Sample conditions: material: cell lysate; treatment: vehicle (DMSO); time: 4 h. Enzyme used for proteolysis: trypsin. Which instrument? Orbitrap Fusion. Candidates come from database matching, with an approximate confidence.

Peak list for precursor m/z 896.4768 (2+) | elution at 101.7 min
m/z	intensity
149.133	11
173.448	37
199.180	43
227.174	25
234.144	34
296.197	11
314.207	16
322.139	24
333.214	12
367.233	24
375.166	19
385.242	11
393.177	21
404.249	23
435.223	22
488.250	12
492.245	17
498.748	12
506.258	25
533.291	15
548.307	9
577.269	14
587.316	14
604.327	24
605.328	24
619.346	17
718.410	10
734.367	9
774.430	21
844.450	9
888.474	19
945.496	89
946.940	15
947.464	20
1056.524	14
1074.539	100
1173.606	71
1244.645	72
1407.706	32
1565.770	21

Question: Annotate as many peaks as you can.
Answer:
m/z 199.18: a2
m/z 227.17: b2
m/z 234.14: y2
m/z 296.20: b3-H2O
m/z 314.21: b3
m/z 322.14: SAY internal
m/z 333.21: y3
m/z 367.23: b4-H2O
m/z 385.24: b4
m/z 393.18: SAYA internal
m/z 404.25: y4
m/z 435.22: ISAY internal
m/z 533.29: y5
m/z 548.31: b5
m/z 604.33: y6
m/z 619.35: b6
m/z 718.41: b7
m/z 774.43: y8
m/z 888.47: y9
m/z 945.50: y10
m/z 1056.52: y11-H2O
m/z 1074.54: y11
m/z 1173.61: y12
m/z 1244.65: y13
m/z 1407.71: y14
m/z 1565.77: y16

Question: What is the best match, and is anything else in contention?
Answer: IISAYAVEGNGLAEAVSK (almost certain, 99%)

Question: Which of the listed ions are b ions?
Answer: b2, b3, b4, b5, b6 and b7.

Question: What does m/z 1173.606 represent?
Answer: m/z 1173.606 is y12: the last 12 residues (VEGNGLAEAVSK), charge 1+.

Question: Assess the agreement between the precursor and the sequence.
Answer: The theoretical value, m/z 896.4780, yields a relative error of -1.3 ppm.

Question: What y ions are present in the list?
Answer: y2, y3, y4, y5, y6, y8, y9, y10, y11, y12, y13, y14 and y16.